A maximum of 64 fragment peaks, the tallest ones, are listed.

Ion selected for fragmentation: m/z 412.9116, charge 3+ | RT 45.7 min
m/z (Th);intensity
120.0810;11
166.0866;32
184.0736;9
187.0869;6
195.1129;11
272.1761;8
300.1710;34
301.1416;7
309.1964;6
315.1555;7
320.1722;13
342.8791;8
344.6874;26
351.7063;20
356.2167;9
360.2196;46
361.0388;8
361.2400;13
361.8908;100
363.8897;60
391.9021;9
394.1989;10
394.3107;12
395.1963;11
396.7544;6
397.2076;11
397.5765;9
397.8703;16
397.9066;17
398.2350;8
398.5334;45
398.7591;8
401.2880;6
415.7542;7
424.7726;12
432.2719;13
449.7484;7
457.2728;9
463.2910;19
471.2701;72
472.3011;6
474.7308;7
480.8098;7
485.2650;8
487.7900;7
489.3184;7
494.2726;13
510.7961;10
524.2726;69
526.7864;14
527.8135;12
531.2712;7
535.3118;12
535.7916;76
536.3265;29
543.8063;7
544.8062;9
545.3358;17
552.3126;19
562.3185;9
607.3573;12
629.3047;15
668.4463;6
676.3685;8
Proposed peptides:
* RREIFKLQF: fairly confident, 90%
Modifications: none
Calculated mass: 1235.7139 Da
Precursor mass error: -0.7 ppm
Share of listed intensity explained: 12%
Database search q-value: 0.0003
Protein: ATPase family gene 2 protein homolog A (AFG2A, Q8NB90)
Measured neutral mass: 1235.713 Da
Fragment matches:
120.0810  F immonium
166.0866  y1
351.7063  b5^2
415.7542  b6^2
463.2910  b7-18^2
472.3011  b7^2
527.8135  b8-17^2
536.3265  b8^2

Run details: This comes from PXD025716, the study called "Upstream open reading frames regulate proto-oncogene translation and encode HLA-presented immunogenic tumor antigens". The sample was sourced from Homo sapiens. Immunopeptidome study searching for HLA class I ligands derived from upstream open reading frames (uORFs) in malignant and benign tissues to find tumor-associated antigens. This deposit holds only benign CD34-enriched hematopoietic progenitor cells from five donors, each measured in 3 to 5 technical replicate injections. Sample conditions: material: CD34-enriched hematopoietic progenitor cells from mobilized blood; clinical group: benign (no hematological malignancy); extract: HLA class I peptides (W6/32 immunoaffinity); method: nano-LC-MS/MS, Orbitrap Fusion Lumos, CID, positive. The analysis was done without digesting the sample with a protease. The fragments were produced by CID.